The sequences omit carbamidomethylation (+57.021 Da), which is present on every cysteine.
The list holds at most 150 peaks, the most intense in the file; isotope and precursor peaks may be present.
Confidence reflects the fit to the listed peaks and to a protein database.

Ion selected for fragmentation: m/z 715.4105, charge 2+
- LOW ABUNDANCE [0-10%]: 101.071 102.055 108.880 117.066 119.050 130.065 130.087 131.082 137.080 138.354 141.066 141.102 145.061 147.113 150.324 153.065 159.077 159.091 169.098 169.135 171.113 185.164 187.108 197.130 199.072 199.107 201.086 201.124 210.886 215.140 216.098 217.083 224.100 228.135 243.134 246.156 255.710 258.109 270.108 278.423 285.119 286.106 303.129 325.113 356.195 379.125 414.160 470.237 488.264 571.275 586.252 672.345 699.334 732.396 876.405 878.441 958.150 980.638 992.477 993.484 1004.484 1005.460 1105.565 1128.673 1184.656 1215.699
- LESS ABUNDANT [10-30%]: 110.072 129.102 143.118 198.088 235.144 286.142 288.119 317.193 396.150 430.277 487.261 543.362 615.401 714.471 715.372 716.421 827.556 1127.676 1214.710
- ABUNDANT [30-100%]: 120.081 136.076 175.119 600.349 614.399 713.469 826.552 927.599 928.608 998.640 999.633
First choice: GSASEATLVALLAAR (confidence 0.90)
Modifications: none | Chemical formula: C61H108N18O21 | Cleavages seen: 13 of 14 | Organism: Homo sapiens | Neutral mass: 1428.806 Da | Stretches of unproven order: G1-S2
Annotated peaks:
102.055  imm(E)
117.066  a2
131.082  internal-SA-CO
141.066  internal-SA-H2O
143.118  internal-VA-CO
145.061  b2
159.077  internal-SA
171.113  internal-VA
175.119  y1
197.130  internal-TL-H2O
198.088  b3-H2O
199.072  internal-SE-H2O
201.086  internal-EA
215.140  internal-TL
216.098  b3
217.083  internal-SE
246.156  y2
270.108  internal-ASE-H2O
285.119  b4-H2O
288.119  internal-ASE
303.129  b4
317.193  y3
414.160  b5-H2O
430.277  y4
543.362  y5
586.252  b7-H2O
614.399  y6
615.401  y6 isotope
699.334  b8-H2O
713.469  y7
714.471  y7 isotope
826.552  y8
827.556  y8 isotope
927.599  y9
928.608  y9 isotope
998.640  y10
1127.676  y11
1128.673  y11 isotope
1184.656  b13
1214.710  y12

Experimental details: Source organism: Homo sapiens. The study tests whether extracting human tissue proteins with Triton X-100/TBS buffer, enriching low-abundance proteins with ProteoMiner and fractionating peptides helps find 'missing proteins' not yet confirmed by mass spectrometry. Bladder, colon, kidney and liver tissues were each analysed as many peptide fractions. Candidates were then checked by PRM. The sample: material: kidney tissue; method: LC-MS/MS, Q Exactive HF. The experiment used HCD for fragmentation.